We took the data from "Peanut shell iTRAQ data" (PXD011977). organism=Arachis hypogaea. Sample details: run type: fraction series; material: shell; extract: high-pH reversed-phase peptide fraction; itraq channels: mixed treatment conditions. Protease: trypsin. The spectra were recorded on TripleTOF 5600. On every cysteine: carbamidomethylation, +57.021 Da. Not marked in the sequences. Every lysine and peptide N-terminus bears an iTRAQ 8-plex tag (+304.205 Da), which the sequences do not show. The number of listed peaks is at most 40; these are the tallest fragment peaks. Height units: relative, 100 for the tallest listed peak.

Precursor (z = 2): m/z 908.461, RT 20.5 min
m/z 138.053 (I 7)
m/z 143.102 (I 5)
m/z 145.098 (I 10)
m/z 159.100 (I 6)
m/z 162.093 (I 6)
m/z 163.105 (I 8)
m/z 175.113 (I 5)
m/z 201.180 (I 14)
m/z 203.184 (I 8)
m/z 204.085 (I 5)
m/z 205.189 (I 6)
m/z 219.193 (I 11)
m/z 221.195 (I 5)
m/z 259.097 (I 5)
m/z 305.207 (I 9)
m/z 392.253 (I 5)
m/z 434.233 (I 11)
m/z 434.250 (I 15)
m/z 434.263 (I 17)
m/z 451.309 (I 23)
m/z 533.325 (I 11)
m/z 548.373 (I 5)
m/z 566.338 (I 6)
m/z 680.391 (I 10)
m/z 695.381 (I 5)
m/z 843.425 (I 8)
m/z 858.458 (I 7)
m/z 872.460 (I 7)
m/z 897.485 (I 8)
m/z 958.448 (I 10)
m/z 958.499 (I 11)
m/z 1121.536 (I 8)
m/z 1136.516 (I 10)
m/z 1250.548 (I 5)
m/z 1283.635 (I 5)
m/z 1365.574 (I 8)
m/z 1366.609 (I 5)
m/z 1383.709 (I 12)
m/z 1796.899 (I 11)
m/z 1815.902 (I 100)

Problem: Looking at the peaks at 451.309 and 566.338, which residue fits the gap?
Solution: A residue mass of 115.027, that of aspartate (D), matches the observed gap of 115.029.

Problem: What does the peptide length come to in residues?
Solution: Length: 9 residues.

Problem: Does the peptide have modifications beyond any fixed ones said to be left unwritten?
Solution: Negative.

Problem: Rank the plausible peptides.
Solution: EVFYDYEDK
Estimated probability: 99%
Also possible: nothing close

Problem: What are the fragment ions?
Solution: 434.250 [b1], 451.309 [y1], 533.325 [b2], 566.338 [y2], 680.391 [b3], 695.381 [y3], 858.458 [y4], 958.499 [b5], 1121.536 [b6], 1136.516 [y6]

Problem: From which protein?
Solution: Serine hydroxymethyltransferase (Ahy_B07g086518, A0A444Y9V9), residues 325 to 333; the same sequence is also encoded elsewhere (other genes: 1).

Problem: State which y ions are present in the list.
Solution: y1, y2, y3, y4 and y6.